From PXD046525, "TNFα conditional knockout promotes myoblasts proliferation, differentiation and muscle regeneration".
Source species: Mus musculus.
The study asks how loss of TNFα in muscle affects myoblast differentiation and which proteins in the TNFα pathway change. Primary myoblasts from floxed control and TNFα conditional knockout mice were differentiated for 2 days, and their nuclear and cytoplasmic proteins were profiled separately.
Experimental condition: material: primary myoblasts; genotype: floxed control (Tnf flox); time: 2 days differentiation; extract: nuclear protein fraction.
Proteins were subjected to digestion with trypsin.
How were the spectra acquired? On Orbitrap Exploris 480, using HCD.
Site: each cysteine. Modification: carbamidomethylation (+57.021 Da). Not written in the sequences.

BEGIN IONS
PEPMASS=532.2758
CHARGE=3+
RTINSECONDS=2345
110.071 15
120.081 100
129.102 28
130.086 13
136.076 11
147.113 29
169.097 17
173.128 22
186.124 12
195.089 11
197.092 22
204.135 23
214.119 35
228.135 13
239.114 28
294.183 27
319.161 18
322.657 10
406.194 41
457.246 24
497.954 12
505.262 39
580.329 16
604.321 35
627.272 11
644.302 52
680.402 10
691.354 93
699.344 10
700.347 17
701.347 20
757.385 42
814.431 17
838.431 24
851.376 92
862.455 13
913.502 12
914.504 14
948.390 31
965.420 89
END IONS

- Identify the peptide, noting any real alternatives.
  KDNTGQIFSVVSN(deam)GK
Posterior probability: 99%

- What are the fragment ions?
  120.08	immonium F
129.10	y1-H2O+
130.09	y1-NH3+
147.11	y1+
186.12	y2-H2O+
195.09	y4-NH3++
204.14	y2+
319.16	y3+
322.66	b6++
406.19	y4+
505.26	y5+
627.27	b6-NH3+
644.30	b6+
757.39	b7+
838.43	y8+

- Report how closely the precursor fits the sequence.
  Referenced to the computed m/z of 532.2739, the error is +3.6 ppm.

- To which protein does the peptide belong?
  Thrombospondin-1 (Thbs1, P35441), residues 110 to 124.

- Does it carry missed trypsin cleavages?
  1 found, after K1.

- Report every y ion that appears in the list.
  y1, y2, y3, y4, y5 and y8.